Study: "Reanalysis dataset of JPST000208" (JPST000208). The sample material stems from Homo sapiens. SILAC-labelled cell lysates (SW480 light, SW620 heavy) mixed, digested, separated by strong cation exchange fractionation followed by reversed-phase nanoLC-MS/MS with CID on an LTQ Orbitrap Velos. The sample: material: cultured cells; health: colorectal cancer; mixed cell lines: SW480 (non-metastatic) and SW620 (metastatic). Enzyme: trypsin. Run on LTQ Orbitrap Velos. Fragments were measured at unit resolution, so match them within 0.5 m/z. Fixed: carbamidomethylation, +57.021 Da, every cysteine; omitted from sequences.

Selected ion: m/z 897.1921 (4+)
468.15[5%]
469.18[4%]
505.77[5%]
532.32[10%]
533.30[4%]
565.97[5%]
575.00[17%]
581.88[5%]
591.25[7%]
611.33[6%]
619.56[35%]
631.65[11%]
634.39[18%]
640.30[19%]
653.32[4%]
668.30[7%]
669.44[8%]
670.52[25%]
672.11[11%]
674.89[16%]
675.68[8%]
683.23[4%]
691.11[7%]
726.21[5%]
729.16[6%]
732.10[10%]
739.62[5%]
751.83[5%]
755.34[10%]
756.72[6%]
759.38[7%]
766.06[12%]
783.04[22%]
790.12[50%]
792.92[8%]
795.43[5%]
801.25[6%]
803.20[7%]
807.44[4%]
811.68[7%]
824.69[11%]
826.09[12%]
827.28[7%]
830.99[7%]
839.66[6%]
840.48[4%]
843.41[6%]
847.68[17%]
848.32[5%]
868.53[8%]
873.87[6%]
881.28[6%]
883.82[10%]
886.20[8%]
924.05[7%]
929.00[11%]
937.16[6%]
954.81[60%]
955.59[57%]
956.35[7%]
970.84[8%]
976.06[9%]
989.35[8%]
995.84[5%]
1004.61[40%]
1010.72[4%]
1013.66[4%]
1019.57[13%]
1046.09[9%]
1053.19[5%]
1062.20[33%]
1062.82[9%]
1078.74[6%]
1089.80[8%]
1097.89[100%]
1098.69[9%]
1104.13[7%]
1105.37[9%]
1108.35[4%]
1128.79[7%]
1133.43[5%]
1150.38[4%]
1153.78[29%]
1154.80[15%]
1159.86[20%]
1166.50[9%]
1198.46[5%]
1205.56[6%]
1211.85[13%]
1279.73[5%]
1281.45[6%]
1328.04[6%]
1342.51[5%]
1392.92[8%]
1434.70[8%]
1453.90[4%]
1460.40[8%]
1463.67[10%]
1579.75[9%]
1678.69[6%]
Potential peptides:
* ITHEVDELTQIIADVSQDPTLPRTEDHPCQK	near certain, 99%
PTMs: only the fixed ones
Molecular formula: C152H245N43O55S
Error: -0.7 ppm
Intensity explained: 35%
From protein: DNA-directed RNA polymerase II subunit RPB9 (POLR2I, P36954)
Location: 58-88
Neutral mass: 3584.739 Da
Order taken from the database: I1-L8, T9-Q10, D14-V15, S16-Q17, D18-L21, P22-D26, P28-K31
What each peak is: 532.32 (y4), 533.30 (y4+i), 634.39 (y10^2), 640.30 (b11^2), 669.44 (y5), 732.10 (y19^3 or b13^2), 790.12 (b14^2 or y13^2), 839.66 (b15^2), 847.68 (y14^2), 883.82 (y23^3), 954.81 (y16^2), 1004.61 (y17^2 or b18^2), 1062.20 (y18^2), 1097.89 (y19^2), 1166.50 (b10), 1279.73 (b11), 1463.67 (b13 or y12-H2O)